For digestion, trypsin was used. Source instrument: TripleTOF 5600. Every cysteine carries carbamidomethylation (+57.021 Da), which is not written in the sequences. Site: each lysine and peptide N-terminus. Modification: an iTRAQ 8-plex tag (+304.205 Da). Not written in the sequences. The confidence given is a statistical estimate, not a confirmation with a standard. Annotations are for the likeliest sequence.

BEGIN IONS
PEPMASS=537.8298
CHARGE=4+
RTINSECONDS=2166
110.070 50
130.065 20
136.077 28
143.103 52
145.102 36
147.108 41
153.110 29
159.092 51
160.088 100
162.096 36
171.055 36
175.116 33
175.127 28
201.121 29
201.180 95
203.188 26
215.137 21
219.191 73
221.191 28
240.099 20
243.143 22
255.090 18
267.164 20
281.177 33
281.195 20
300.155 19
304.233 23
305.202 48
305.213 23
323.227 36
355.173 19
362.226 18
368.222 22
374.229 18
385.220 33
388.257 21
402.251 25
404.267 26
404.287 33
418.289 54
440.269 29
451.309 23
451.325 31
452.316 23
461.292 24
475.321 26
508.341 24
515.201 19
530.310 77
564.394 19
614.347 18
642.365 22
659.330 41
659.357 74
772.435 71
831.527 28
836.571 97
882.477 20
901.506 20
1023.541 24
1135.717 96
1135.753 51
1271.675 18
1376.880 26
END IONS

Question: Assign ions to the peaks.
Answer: 175.116 [y1], 300.155 [int. LAD], 305.213 [tag ion], 385.220 [y3-NH3], 402.251 [y3], 404.287 [b1], 530.310 [y4], 659.357 [y5], 772.435 [y6], 836.571 [b2], 882.477 [y7-H2O], 1135.717 [b5], 1376.880 [b7]

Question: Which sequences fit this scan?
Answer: VKLADIQIEQLNR
P(correct): 99%

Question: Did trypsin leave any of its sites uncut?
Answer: Missed sites: 1, after K2.

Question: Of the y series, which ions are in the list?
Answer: y1, y3, y4, y5 and y6.

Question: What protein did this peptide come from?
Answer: Prefoldin subunit 1 (Pfdn1, Q9CWM4), residues 27 to 39.

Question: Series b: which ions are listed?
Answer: b1, b2, b5 and b7.